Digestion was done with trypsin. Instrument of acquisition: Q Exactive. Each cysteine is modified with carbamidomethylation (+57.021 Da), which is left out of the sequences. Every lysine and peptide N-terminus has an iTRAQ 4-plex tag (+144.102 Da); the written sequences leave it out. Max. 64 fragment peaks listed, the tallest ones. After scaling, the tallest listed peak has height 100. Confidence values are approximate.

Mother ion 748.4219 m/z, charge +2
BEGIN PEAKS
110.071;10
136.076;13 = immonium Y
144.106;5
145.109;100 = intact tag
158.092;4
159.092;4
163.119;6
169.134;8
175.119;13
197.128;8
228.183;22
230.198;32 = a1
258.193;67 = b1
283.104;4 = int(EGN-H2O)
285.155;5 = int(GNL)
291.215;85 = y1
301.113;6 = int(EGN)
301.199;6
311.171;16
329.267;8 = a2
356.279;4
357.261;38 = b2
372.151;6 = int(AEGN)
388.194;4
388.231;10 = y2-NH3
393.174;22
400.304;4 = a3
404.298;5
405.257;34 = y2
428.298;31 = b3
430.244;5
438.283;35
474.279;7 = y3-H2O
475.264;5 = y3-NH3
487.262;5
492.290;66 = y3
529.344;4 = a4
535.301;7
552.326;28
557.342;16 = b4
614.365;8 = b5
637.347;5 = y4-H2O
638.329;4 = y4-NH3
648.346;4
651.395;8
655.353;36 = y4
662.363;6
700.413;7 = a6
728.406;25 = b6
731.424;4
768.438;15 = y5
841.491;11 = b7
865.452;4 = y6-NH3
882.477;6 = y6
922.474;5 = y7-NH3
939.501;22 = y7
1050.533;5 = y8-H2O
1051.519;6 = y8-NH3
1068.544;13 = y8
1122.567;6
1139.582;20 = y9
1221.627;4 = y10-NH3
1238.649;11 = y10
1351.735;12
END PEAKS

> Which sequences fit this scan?
LVAEGNLYSNK
Probability: 99%

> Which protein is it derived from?
Spectrin beta chain, erythrocytic (Sptb, P15508), residues 1226 to 1236.

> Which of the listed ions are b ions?
b1, b2, b3, b4, b5, b6 and b7.